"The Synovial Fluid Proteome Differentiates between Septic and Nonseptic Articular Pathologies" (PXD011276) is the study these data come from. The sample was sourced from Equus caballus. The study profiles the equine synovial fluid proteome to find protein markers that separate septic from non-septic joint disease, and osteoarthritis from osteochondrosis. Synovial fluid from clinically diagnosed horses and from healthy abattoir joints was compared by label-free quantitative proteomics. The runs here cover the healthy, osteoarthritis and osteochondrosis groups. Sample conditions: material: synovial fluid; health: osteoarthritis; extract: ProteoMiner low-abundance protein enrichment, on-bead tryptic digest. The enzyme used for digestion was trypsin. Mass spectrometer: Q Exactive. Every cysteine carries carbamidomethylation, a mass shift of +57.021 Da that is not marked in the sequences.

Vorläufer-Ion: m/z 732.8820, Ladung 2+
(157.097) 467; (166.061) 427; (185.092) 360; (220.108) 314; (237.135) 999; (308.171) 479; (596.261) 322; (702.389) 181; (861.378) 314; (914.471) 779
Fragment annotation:
237.135	b2
308.171	b3
702.389	y7
914.471	y9
Shortlist:
1) VHAKDPDAANSAIR | 90%
Modified residues: none
Formula: C61H101N21O21
Monoisotopic mass: 1463.7481 Da
Error: +0.9 ppm
Matched intensity: 53%
Species: Equus caballus
Neutral mass: 1463.749 Da
Order not fixed by the main ion series: V1-H2, K4-D5, P6-D7, A8-R14